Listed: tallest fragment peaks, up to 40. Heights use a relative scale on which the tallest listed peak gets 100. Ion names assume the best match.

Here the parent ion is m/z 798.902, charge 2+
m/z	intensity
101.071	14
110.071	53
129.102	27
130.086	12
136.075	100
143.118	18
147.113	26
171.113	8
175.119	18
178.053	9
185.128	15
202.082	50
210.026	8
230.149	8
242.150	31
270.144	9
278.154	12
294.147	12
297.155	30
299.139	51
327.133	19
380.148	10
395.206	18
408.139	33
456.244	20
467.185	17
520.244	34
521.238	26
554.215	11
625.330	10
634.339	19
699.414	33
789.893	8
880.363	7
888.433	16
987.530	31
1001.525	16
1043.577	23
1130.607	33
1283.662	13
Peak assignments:
110.071	imm(H)
175.119	y1+
467.185	b4+
554.215	b5+
625.330	y12-H2O++
634.339	y12++
699.414	y6+
789.893	precursor-H2O++
880.363	b9-H2O+
1043.577	y10+
1130.607	y11+
Likeliest peptide: [Acetyl]-GTEHSGSTVPSILNR
Estimated probability: 0.90
Formula: C66H109N21O25
Explained intensity: 25%
Bonds covered: 5 of 14
Protein: V-type proton ATPase 116 kDa subunit a 1 (ATP6V0A1, Q93050)
Species: Homo sapiens
Observed mass: 1595.789 Da
Residues the ladder does not order: G1-E3, G6-V9, P10-N14

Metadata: Sample organism: Homo sapiens. Experimental condition: run type: fraction series; material: post-mortem brain tissue; clinical group: dementia; fraction: ERLIC fraction 05. Peptides were produced with trypsin as the protease. How were the ions fragmented? By HCD.